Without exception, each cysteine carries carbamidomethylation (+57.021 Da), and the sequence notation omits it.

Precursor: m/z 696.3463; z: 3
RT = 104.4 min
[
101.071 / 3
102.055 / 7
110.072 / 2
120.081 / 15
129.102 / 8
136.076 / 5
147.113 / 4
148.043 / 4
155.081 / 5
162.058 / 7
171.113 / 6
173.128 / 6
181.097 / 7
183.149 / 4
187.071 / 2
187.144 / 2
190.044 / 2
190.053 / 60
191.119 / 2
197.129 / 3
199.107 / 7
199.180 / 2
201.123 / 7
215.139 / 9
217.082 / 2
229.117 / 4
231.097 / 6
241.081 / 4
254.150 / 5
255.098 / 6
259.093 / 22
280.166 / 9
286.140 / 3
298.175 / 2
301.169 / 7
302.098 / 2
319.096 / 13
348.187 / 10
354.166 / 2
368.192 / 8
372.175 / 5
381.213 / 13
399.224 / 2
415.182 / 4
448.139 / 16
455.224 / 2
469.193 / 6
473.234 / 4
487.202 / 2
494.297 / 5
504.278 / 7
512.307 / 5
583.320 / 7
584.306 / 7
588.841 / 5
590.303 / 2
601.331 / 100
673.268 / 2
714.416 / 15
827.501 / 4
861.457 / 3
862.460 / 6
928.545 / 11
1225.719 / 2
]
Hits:
1. [Acetyl]-M[Oxidation]EELDGEPTVTLIPGVNSK: very high, 99%
Mods: acetylation on the N-terminus and oxidation on M1
Elemental formula: C89H147N21O34S
Share of listed intensity explained: 83%
Bond coverage: 11 of 18
Protein match: Nuclear pore complex protein Nup85 (NUP85, Q9BW27)
Location: 1-19
Organism: Homo sapiens
Measured neutral mass: 2086.017 Da
Order not fixed by the main ion series: L4-E7, P8-V10, G15-V16, N17-S18
Fragment assignments:
601.331,y6
190.053,b1
259.093,int EE
448.139,b3
714.416,y7
319.096,b2
928.545,y9
348.187,y3
280.166,int PTV-H2O
215.139,int TL
368.192,int PGVN
129.102,y1-H2O
301.169,y6++
181.097,int PT-H2O
162.058,a1
584.306,y6-NH3
583.320,y6-H2O
199.107,int PT
504.278,y5
102.055,imm E
201.123,int TV
173.128,int TV-CO
231.097,int EE-CO
171.113,int PT-CO
255.098,b2-CH4SO
372.175,int EEL
512.307,int PTVTL
254.150,int PGV
155.081,int PG
415.182,int ELDG
241.081,int EE-H2O
229.117,int LD
827.501,y8
147.113,y1
197.129,int TL-H2O
286.140,int LDG
354.166,int EEL-H2O
298.175,int PTV
399.224,int PTVT
487.202,int EELD
455.224,int PGVNS
1225.719,y12
187.144,int TL-CO
302.098,int DGE
187.071,int GE

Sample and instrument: Biological source: Homo sapiens. Sample details: material: T lymphocyte nuclei; extract: TiO2 phosphopeptide enrichment; silac mix: resting vs IL-2 stimulated 5 min. Proteins were proteolysed with trypsin. Frag. method: HCD.